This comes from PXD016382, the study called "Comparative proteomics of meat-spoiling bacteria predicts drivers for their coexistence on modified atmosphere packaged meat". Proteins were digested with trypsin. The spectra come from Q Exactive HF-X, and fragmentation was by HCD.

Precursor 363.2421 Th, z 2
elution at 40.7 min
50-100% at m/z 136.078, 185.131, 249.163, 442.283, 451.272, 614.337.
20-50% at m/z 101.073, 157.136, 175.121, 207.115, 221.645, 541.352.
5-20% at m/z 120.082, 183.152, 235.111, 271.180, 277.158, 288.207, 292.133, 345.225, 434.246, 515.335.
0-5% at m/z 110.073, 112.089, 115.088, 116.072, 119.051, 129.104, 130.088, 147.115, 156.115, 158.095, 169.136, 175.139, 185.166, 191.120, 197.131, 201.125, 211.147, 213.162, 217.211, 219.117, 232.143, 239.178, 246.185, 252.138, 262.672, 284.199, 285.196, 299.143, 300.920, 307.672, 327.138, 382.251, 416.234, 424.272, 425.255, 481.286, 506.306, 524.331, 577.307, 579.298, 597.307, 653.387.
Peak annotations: immonium R-NH3 112.089, a2 157.136, y1-NH3 158.095, y1 175.121, b2 185.131, y4^2 221.645, y2 232.143, y5^2 271.180, b3 284.199, y3 345.225, y4-H2O 424.272, y4-NH3 425.255, y4 442.283, y5-NH3 524.331, y5 541.352
Matches:
1. ALVPIGR 98%
Modified residues: none | Elemental formula: C33H60N10O8 | Error: +13.9 ppm | Intensity explained: 36% | Bond coverage: 5 of 6 | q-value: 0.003 | Neutral mass: 724.470 Da | Peptide ends: one end was not made by the enzyme | Residues whose order the peaks leave open: A1-L2